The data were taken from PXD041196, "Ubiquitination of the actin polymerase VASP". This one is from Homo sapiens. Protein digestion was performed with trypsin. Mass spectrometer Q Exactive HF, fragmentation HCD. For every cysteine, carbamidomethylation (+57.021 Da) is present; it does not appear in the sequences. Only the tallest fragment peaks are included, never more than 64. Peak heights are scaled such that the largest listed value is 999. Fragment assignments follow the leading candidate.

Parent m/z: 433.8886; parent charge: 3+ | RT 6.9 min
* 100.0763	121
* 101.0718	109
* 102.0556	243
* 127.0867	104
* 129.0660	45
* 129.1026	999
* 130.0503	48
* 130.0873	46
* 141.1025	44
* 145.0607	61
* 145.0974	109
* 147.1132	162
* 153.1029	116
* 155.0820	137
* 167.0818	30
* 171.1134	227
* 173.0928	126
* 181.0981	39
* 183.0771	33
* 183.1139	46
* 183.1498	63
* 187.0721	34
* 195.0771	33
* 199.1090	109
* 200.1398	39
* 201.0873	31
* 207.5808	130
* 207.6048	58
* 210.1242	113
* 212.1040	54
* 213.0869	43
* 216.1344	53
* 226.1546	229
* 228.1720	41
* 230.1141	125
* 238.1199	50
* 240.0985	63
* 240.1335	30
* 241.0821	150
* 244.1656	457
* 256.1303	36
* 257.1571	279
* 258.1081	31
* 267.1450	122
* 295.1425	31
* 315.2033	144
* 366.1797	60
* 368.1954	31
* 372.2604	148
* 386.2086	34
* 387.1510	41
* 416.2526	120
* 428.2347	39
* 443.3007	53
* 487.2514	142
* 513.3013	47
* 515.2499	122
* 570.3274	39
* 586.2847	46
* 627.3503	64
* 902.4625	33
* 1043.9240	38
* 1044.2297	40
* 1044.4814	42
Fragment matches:
y1 147.1132
y2 244.1656
y3 315.2033
y4 416.2526
y5 513.3013
y6 570.3274
y7 627.3503
b2 257.1571
b3 386.2086
b4 515.2499
b5 586.2847
y1-H2O 129.1026
y1-NH3 130.0873
y2-H2O 226.1546
b2-NH3 240.1335
b3-H2O 368.1954
a4 487.2514
internal-GGP 212.1040
internal-GPT-H2O 238.1199
internal-GPT 256.1303
internal-QEE 387.1510
imm(Q) 101.0718
imm(E) 102.0556
Best hit: KQEEASGGPTAPK (confidence 0.99)
Chemical formula: C54H90N16O21
Theoretical neutral mass: 1298.6466 Da
Explained intensity: 54%
Cleavages seen: 11 of 12
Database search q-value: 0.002
Protein's organism: Homo sapiens
Measured neutral mass: 1298.644 Da
Peptide ends: one end was not made by the enzyme
Residues whose order the peaks leave open: K1-Q2